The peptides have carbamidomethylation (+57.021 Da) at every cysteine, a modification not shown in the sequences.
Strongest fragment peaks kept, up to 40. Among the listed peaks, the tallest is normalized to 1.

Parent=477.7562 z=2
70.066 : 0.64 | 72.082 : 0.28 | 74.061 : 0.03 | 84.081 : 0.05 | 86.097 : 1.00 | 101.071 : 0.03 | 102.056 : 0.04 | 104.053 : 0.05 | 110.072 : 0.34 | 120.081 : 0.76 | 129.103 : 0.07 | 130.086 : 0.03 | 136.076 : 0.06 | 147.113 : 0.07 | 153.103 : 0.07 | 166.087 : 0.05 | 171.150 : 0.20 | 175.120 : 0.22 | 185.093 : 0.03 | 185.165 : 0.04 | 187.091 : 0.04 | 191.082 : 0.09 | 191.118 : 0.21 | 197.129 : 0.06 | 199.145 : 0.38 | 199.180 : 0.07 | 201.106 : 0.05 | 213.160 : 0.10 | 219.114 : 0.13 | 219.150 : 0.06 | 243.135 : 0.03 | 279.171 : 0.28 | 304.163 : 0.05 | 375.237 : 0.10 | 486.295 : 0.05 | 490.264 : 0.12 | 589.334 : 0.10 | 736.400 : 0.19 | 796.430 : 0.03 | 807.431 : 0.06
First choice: FAFVDLSR - 99%
PTMs: none
Chemical formula: C45H67N11O12
Explained intensity: 51%
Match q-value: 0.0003
Protein match: CGNR zinc finger (SRIMR7_34100, A0ABY3ZA77)
Protein positions: 150-157
Taxon: Streptomyces rimosus
Residues whose order the peaks leave open: L6-S7
Annotation: 175.120: y1 | 375.237: y3 | 490.264: y4 | 589.334: y5 | 736.400: y6 | 807.431: y7 | 219.114: b2 | 201.106: b2-H2O | 191.118: a2 | 72.082: V immonium | 86.097: L/I immonium | 120.081: F immonium

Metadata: Source organism: Streptomyces rimosus subsp. rimosus. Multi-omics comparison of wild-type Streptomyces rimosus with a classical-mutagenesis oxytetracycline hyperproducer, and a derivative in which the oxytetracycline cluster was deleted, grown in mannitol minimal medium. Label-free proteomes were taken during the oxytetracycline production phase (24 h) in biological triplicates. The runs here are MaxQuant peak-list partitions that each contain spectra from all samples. Recorded for this sample: material: cells. The digesting enzyme was trypsin. Instrument = Q Exactive HF. Charge deconvolution was applied to those fragments whose charge was readable.